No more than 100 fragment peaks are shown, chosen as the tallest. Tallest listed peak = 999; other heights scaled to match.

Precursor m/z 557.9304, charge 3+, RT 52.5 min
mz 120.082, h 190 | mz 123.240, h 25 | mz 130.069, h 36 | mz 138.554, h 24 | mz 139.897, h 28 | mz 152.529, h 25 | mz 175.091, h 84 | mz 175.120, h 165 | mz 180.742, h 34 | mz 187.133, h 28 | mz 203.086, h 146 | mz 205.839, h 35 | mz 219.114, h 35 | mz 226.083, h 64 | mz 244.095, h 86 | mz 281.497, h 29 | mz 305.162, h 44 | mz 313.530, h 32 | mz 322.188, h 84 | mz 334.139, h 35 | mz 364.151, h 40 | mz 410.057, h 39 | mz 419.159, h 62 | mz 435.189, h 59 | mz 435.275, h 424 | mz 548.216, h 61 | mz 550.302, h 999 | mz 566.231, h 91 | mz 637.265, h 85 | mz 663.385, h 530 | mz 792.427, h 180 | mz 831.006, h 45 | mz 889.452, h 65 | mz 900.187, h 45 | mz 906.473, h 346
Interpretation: MATDFAENELDLFR - almost certain, 99%
Modified residues: none
Formula: C73H110N18O25S
Theoretical neutral mass: 1670.7610 Da
Explained intensity: 90%
Taxon: Homo sapiens
Order not fixed by the main ion series: M1-A2, T3-D4
Labelled peaks: y4 (550.302); y5 (663.385); y3 (435.275); y7 (906.473); imm F (120.082); y6 (792.427); y1 (175.120); b2 (203.086); b5 (566.231); int. EN (244.095); b6 (637.265); a2 (175.091); y2 (322.188); y7-NH3 (889.452); int. EN-H2O (226.083); b4 (419.159); b5-H2O (548.216); int. ATDF (435.189); y2-NH3 (305.162); int. TDF (364.151); int. FA (219.114); int. DFA (334.139)

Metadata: This one is from Homo sapiens. The peptides come from proteins digested with trypsin. Fragmentation by HCD.